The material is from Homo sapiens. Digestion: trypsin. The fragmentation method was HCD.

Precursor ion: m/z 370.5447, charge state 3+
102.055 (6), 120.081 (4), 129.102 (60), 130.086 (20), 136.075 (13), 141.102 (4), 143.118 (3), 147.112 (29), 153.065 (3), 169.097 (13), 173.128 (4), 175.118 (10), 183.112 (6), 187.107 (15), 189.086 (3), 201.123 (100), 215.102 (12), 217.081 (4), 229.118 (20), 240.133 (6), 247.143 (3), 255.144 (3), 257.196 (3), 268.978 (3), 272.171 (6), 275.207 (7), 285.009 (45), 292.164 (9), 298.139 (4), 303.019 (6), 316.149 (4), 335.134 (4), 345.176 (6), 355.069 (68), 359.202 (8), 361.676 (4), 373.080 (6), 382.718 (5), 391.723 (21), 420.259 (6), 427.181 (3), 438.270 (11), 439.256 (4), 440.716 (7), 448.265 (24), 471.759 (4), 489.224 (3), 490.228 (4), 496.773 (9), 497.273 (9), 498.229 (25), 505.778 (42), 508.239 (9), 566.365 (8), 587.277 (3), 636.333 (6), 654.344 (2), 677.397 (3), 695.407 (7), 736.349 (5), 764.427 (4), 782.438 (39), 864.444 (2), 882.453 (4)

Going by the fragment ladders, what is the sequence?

Charge 3+ and m/z 370.5447 put the neutral mass of the precursor at 1108.612 Da.

Take water plus a proton (19.018) as the start and read the y series from the C-terminus:
y1 147.112: +128.094 = K
y2 275.207: +128.095 = K
y3 438.270: +163.063 = Y
y4 566.365: +128.095 = K
y5 695.407: +129.042 = E
y6 782.438: +87.031 = S
MH+ exceeds the last y ion by 327.18, corresponding to an unread stretch

So far the sequence reads <327.18>SEKYKK, with masses in place of the unread parts.

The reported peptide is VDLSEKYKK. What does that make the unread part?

The gap of 327.18 is VDL, calculated 327.179.
The whole peptide comes to 1108.613 Da, against 1108.612 measured.

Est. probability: 0.99
Fragment matches: 102.06 is imm. E, 129.10 is y1-H2O, 130.09 is y1-NH3, 136.08 is imm. Y, 147.11 is y1, 187.11 is a2, 215.10 is b2, 257.20 is y2-H2O, 275.21 is y2, 298.14 is internal-DLS-H2O, 316.15 is internal-DLS, 345.18 is internal-SEK, 382.72 is y6-H2O^2+, 391.72 is y6^2+, 420.26 is y3-H2O, 438.27 is y3, 439.26 is y7-H2O^2+, 448.27 is y7^2+, 496.77 is y8-H2O^2+, 497.27 is y8-H2O^2+ iso1, 505.78 is y8^2+, 508.24 is internal-SEKY, 566.37 is y4, 654.34 is b6-H2O, 677.40 is y5-H2O, 695.41 is y5, 764.43 is y6-H2O, 782.44 is y6